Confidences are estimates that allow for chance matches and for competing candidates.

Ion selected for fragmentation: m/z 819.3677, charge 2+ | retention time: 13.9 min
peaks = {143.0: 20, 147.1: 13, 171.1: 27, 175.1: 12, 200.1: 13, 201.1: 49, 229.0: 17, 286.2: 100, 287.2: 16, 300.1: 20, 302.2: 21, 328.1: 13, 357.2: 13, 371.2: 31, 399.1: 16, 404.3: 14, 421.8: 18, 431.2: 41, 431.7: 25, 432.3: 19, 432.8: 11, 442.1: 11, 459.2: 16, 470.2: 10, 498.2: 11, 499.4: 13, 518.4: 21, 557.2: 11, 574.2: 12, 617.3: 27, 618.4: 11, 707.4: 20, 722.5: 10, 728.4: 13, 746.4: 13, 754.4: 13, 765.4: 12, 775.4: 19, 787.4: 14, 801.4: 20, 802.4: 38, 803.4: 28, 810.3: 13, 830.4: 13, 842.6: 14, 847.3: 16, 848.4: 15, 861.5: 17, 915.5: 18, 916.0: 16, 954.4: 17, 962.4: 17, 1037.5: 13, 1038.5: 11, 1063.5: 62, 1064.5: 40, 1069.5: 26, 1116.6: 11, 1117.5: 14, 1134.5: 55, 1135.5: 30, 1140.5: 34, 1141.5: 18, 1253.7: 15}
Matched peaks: 175.1 [y1 +R], 802.4 [y6], 1117.5 [y9 +EVS], 810.3 [precursor-18(2+)]
Peptide call: VGC[Carbamidomethyl]M[Oxidation]GEVSPYHVMR
Confidence: 90%
Other candidates: none
Mods: carbamidomethylation on C3 and oxidation on M4
Formula: C68H108N20O21S3
Precursor mass error: +3.0 ppm
Explained intensity: 6%
Cleavages seen: 3 of 13
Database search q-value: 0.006
Source protein: Serine--pyruvate transaminase (Nmar_1731, A9A2V0)
Order not fixed by the main ion series: V1-G5, E6-S8, P9-M13

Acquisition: Sample species: Nitrosopumilus maritimus SCM1. Sample conditions: strain: SCM1; material: whole cells; medium: trace metal clean medium with 1 mM ammonia. Proteins were subjected to digestion with trypsin. Recorded on Orbitrap Fusion. Fragment masses are of low resolution, good to about 0.5 m/z.